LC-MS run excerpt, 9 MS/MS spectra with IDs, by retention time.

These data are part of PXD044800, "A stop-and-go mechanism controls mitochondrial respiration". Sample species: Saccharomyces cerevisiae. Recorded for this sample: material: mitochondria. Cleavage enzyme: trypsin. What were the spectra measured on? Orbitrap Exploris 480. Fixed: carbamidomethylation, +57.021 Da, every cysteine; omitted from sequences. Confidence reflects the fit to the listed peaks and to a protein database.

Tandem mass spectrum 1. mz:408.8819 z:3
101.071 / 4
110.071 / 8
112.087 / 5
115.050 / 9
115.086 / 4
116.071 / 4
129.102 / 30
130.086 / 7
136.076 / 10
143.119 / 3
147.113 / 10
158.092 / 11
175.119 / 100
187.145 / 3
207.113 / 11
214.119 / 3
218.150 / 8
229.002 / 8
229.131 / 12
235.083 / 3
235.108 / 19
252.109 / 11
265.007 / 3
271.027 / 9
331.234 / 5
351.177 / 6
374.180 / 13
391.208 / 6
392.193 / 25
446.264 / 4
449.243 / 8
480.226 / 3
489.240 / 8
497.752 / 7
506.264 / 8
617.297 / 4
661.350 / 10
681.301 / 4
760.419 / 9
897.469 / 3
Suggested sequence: GGVNHVSQDLAK
Certainty: confident, 99%
Calculated monoisotopic mass: 1223.6258 Da
Error: -1.6 ppm
Bonds covered: 9 of 11
Ions assigned: 101.071 (imm Q), 110.071 (imm H), 115.050 (b2), 129.102 (y1-H2O), 130.086 (y1-NH3), 147.113 (y1), 214.119 (b3), 218.150 (y2), 331.234 (y3), 351.177 (internal VNH), 446.264 (y4), 449.243 (y8++), 497.752 (y9-NH3++), 506.264 (y9++), 661.350 (y6), 760.419 (y7), 897.469 (y8)

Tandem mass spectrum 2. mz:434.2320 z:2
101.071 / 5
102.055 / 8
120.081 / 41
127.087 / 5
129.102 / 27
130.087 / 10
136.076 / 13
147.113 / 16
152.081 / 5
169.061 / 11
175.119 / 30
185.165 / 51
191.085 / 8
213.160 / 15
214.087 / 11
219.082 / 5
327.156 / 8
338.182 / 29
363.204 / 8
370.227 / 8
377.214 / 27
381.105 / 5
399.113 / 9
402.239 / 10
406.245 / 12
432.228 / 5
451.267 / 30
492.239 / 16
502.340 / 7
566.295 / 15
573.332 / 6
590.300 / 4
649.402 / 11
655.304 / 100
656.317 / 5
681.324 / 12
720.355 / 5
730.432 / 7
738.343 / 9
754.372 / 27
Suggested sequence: IVYDTTR
Certainty: confident, 99%
Calculated monoisotopic mass: 866.4498 Da
Error: -0.4 ppm
Bonds covered: 5 of 6
Ions assigned: 136.076 (imm Y), 175.119 (y1), 185.165 (a2), 213.160 (b2), 377.214 (y3), 492.239 (y4), 655.304 (y5), 754.372 (y6)

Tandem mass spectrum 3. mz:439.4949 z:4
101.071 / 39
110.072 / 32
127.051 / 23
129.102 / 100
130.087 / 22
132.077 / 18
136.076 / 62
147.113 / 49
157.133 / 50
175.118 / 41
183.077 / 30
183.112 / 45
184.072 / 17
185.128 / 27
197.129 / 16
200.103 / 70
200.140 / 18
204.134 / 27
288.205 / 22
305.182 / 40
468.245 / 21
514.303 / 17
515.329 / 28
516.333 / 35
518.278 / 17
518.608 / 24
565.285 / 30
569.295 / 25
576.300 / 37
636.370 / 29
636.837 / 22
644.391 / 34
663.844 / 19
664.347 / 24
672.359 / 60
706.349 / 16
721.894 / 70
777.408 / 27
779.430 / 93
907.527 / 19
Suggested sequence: IAQVANNHKPLTYTGK
Certainty: confident, 99%
Calculated monoisotopic mass: 1753.9475 Da
Error: +1.7 ppm
Bonds covered: 11 of 15
Ions assigned: 101.071 (imm Q), 110.072 (imm H), 129.102 (y1-H2O), 130.087 (y1-NH3), 136.076 (imm Y), 147.113 (y1), 157.133 (a2), 185.128 (b2), 200.103 (internal AQ), 204.134 (y2), 305.182 (y3), 468.245 (y4), 569.295 (y5), 576.300 (internal PLTYT), 636.837 (y11++), 663.844 (y12-NH3++), 664.347 (y12-NH3++ iso1), 672.359 (y12++), 721.894 (y13++), 777.408 (y14-NH3++), 779.430 (y7), 907.527 (y8)

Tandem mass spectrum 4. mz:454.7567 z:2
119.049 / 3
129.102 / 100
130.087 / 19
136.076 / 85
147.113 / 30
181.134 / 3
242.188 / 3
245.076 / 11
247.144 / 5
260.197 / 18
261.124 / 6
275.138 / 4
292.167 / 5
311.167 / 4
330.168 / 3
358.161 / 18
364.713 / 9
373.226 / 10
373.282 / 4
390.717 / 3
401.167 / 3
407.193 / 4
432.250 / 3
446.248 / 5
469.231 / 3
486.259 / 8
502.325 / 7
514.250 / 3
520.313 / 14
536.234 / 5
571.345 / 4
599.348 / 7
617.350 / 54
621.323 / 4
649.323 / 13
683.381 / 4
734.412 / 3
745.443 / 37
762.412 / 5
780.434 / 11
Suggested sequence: KYEEVIK
Certainty: fairly confident, 90%
Calculated monoisotopic mass: 907.5015 Da
Error: -2.9 ppm
Bonds covered: 4 of 6
Ions assigned: 129.102 (y1-H2O), 130.087 (y1-NH3), 136.076 (imm Y), 147.113 (y1), 242.188 (y2-H2O), 260.197 (y2), 275.138 (b2-NH3), 292.167 (b2), 358.161 (internal EEV), 390.717 (y6++), 446.248 (parent-NH3++), 599.348 (y5-H2O), 617.350 (y5), 621.323 (a5), 649.323 (b5), 734.412 (a6), 762.412 (b6)

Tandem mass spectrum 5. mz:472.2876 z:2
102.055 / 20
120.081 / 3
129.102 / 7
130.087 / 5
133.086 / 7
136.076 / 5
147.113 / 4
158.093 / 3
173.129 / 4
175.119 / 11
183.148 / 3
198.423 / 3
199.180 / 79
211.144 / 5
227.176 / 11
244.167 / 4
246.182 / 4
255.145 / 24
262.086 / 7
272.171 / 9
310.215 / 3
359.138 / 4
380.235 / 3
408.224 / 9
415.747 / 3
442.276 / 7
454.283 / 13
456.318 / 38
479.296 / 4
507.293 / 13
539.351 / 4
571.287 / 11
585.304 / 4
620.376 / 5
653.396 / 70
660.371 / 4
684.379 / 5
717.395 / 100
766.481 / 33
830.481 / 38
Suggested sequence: ILGGM(+15.99)PLVK
Certainty: confident, 99%
Calculated monoisotopic mass: 942.5572 Da
Error: +3.6 ppm
Bonds covered: 7 of 8
Ions assigned: 129.102 (y1-H2O), 130.087 (y1-NH3), 147.113 (y1), 183.148 (internal PL-CO), 199.180 (a2), 211.144 (internal PL), 227.176 (b2), 246.182 (y2), 262.086 (internal GGM(+15.99)), 310.215 (internal PLV), 359.138 (internal GGM(+15.99)P), 415.747 (y8++), 456.318 (y4), 585.304 (b6), 653.396 (y7-CH4SO), 660.371 (y6), 717.395 (y7), 766.481 (y8-CH4SO), 830.481 (y8)

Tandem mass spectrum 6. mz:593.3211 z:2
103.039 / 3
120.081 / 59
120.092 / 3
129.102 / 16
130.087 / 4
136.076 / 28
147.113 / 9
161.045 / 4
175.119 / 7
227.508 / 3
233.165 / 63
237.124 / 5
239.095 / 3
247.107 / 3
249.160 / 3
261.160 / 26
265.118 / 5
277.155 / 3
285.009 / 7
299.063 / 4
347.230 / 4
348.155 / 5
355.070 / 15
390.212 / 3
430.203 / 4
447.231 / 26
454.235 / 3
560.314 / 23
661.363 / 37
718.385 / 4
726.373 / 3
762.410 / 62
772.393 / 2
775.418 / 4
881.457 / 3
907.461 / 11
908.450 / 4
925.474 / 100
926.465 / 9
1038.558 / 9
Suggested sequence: FLYTTIGSQR
Certainty: fairly confident, 90%
Calculated monoisotopic mass: 1184.6190 Da
Error: +7.3 ppm
Bonds covered: 8 of 9
Ions assigned: 120.081 (imm F), 136.076 (imm Y), 175.119 (y1), 233.165 (a2), 237.124 (internal YT-CO), 247.107 (internal YT-H2O), 249.160 (internal LY-CO), 261.160 (b2), 265.118 (internal YT), 277.155 (internal LY), 390.212 (y3), 430.203 (y4-NH3), 447.231 (y4), 454.235 (y8-H2O++), 560.314 (y5), 661.363 (y6), 762.410 (y7), 907.461 (y8-H2O), 908.450 (y8-NH3), 925.474 (y8), 1038.558 (y9)

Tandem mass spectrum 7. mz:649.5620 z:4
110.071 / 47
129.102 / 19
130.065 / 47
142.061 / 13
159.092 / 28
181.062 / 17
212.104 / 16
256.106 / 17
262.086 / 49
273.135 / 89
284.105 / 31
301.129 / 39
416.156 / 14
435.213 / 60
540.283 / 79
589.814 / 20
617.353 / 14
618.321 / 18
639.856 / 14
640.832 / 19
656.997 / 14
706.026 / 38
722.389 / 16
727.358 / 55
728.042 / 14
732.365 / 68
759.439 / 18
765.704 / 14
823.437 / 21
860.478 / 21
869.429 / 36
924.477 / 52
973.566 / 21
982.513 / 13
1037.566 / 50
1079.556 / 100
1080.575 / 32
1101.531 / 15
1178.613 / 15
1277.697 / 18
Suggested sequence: NWDPNSDDM(+15.99)KVVVPLHNSINER
Certainty: fairly confident, 90%
Calculated monoisotopic mass: 2594.2183 Da
Error: +0.2 ppm
Bonds covered: 10 of 21
Ions assigned: 110.071 (imm H), 159.092 (imm W), 212.104 (internal PN), 273.135 (a2), 284.105 (b2-NH3), 301.129 (b2), 416.156 (b3), 435.213 (y7++), 540.283 (y9++), 589.814 (y10++), 618.321 (y5), 656.997 (y17+++), 727.358 (y19+++), 732.365 (y6), 765.704 (y20+++), 869.429 (y7), 982.513 (y8), 1079.556 (y9), 1178.613 (y10), 1277.697 (y11)
Likely interfering peptide: NM(+15.99)LTTSLM(+15.99)SIR, charge 2, m/z 649.83; its peaks: 262.086 (b2), 722.389 (y6), 823.437 (y7), 924.477 (y8), 1037.566 (y9)

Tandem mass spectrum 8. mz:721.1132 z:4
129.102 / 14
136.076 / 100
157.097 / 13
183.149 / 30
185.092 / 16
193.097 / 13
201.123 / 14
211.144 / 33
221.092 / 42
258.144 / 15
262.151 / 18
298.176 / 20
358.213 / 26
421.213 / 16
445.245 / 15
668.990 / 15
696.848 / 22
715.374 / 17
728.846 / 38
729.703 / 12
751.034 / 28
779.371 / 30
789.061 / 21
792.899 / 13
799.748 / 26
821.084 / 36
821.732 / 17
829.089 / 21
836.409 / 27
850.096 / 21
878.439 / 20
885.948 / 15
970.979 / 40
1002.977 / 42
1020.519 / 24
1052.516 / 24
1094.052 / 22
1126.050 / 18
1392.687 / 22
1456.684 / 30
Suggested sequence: YGISPLFVSM(+15.99)VSKPSEQHVQIM(+15.99)ESR
Certainty: confident, 99%
Calculated monoisotopic mass: 2880.4150 Da
Error: +3.0 ppm
Bonds covered: 13 of 24
Ions assigned: 136.076 (imm Y), 157.097 (internal SP-CO), 183.149 (internal PL-CO), 185.092 (internal SP), 193.097 (a2), 201.123 (internal IS), 211.144 (internal PL), 221.092 (b2), 258.144 (internal GIS), 262.151 (y2), 298.176 (internal ISP), 358.213 (internal PLF), 421.213 (b4), 445.245 (internal SPLF), 668.990 (y17+++), 696.848 (y12-CH4SO++), 715.374 (y6-CH4SO), 728.846 (y12++), 751.034 (y19+++), 779.371 (y6), 792.899 (y13++), 821.084 (y21+++), 836.409 (y14++), 850.096 (y22+++), 878.439 (y7), 885.948 (y15++), 970.979 (y17-CH4SO++), 1002.977 (y17++), 1020.519 (y18-CH4SO++), 1052.516 (y18++), 1094.052 (y19-CH4SO++), 1126.050 (y19++), 1392.687 (y12-CH4SO), 1456.684 (y12)

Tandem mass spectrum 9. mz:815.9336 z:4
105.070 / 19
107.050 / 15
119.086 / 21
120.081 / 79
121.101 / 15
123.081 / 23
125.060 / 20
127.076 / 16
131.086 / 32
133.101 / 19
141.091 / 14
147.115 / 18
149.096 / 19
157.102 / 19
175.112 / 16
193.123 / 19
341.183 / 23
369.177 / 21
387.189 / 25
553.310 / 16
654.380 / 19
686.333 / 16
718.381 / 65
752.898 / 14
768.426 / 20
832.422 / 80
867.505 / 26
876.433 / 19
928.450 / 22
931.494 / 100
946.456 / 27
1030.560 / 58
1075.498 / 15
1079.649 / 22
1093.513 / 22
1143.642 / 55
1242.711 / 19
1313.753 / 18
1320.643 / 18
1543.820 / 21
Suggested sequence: ESGIVSTGNTFVAGVGAGITEAVLVVNPM(+15.99)EVVK
Certainty: fairly confident, 90%
Calculated monoisotopic mass: 3259.7010 Da
Error: +1.3 ppm
Bonds covered: 13 of 32
Ions assigned: 120.081 (imm F), 147.115 (y1), 369.177 (b4-H2O), 387.189 (b4), 654.380 (y6-CH4SO), 718.381 (y6), 768.426 (y7-CH4SO), 832.422 (y7), 931.494 (y8), 946.456 (b10), 1030.560 (y9), 1075.498 (b11-H2O), 1079.649 (y10-CH4SO), 1093.513 (b11), 1143.642 (y10), 1242.711 (y11), 1313.753 (y12), 1320.643 (b14), 1543.820 (y14)